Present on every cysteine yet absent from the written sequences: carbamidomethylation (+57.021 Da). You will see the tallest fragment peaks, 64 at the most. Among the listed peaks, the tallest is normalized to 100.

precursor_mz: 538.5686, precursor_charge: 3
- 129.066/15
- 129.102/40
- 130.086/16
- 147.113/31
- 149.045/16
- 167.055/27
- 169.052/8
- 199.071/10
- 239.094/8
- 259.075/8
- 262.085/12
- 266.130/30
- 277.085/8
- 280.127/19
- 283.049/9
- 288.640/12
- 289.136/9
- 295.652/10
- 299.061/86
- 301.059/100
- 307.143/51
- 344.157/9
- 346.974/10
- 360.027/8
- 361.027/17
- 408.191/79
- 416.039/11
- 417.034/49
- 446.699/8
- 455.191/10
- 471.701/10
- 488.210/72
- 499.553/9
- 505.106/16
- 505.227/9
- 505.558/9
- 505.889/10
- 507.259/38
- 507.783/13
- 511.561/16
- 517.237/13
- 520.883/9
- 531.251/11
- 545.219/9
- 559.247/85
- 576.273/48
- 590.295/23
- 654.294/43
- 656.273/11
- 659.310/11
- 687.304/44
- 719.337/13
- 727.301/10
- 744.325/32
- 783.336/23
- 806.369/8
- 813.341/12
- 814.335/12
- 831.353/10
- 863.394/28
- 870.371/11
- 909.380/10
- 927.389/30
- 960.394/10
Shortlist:
1. SREDAQGSEM[Oxidation]VTCK (confidence 0.99)
Chemical formula: C61H104N20O27S2
Calculated mass: 1612.6821 Da
Error: +1.1 ppm
Bonds covered: 10 of 13
Protein: Gigaxonin (GAN, Q9H2C0)
Position in protein: 478-491
Taxon: Homo sapiens
Neutral mass: 1612.684 Da
Order taken from the database: S1-D4
Ion assignments:
  147.113 y1
  307.143 y2
  408.191 y3
  507.259 y4
  654.294 y5
  783.336 y6
  870.371 y7
  927.389 y8
  488.210 b4
  559.247 b5
  280.127 b5^2+
  687.304 b6
  344.157 b6^2+
  744.325 b7
  831.353 b8
  960.394 b9
  129.102 y1-18
  130.086 y1-17
  289.136 y2-18
  590.295 y5-64
  719.337 y6-64
  806.369 y7-64
  863.394 y8-64
  909.380 y8-18
  455.191 y8-18^2+
  727.301 b7-17
  813.341 b8-18
  814.335 b8-17
  471.701 b9-18^2+
  545.219 b10-18^2+
  531.251 a5
  659.310 a6
  517.237 prec-64^3+
  259.075 int EM[Oxidation]-18
  262.085 int TC
  277.085 int EM[Oxidation]

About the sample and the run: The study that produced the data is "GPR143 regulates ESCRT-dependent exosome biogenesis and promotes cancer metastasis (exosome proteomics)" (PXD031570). The sample analysed here came from Homo sapiens. The peptides were measured on Q Exactive.